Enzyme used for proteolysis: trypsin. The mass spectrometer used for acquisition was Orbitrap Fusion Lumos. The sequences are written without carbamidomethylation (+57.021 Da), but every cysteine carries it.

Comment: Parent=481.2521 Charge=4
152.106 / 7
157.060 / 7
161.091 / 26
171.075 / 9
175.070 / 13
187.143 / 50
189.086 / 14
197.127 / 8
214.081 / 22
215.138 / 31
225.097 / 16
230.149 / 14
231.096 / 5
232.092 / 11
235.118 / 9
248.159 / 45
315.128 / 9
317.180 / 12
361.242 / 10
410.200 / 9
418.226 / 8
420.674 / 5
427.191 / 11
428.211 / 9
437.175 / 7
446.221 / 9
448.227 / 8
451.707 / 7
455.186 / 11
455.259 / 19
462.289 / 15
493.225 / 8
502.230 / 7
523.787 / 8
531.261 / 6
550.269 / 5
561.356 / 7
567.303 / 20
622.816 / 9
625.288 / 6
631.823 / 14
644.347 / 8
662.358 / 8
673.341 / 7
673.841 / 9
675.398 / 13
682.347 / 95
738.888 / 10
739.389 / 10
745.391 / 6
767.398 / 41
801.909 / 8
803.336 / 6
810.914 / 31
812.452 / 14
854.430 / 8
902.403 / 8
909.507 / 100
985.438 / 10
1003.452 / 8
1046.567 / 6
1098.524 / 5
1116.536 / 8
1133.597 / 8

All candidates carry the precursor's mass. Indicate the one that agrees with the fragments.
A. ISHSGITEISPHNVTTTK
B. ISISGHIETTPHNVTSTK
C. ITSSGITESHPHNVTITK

Selected: C, ITSSGITESHPHNVTITK. Matched b and y ions per candidate: 1 for A, 1 for B and 20 for C.

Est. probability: 99%
Assigned peaks:
m/z 248.159: y2 +TK
m/z 361.242: y3 +I
m/z 462.289: y4 +T
m/z 561.356: y5 +V
m/z 675.398: y6 +N
m/z 812.452: y7 +H
m/z 909.507: y8 +P
m/z 455.259: y8(2+)
m/z 1046.567: y9 +H
m/z 523.787: y9(2+)
m/z 1133.597: y10 +S
m/z 567.303: y10(2+)
m/z 631.823: y11(2+) +E
m/z 682.347: y12(2+) +T
m/z 738.888: y13(2+) +I
m/z 767.398: y14(2+) +G
m/z 810.914: y15(2+) +S
m/z 854.430: y16(2+) +S
m/z 215.138: b2 +IT
m/z 446.221: b5 +SSG
m/z 230.149: y2-H2O
m/z 622.816: y11-H2O(2+)
m/z 673.341: y12-H2O(2+)
m/z 801.909: y15-H2O(2+)
m/z 197.127: b2-H2O
m/z 428.211: b5-H2O
m/z 187.143: a2
m/z 418.226: a5
m/z 157.060: int SS-H2O
m/z 161.091: int TS-CO
m/z 171.075: int TS-H2O
m/z 175.070: int SS
m/z 189.086: int TS
m/z 214.081: int SSG-H2O
m/z 225.097: int SH
m/z 231.096: int TE
m/z 232.092: int SSG
m/z 235.118: int HP
m/z 448.227: int PHNV
m/z 455.186: int TESH
m/z 662.358: int PHNVTI
m/z 673.841: y12-H2O(2+) M+1
m/z 739.389: y13(2+) M+1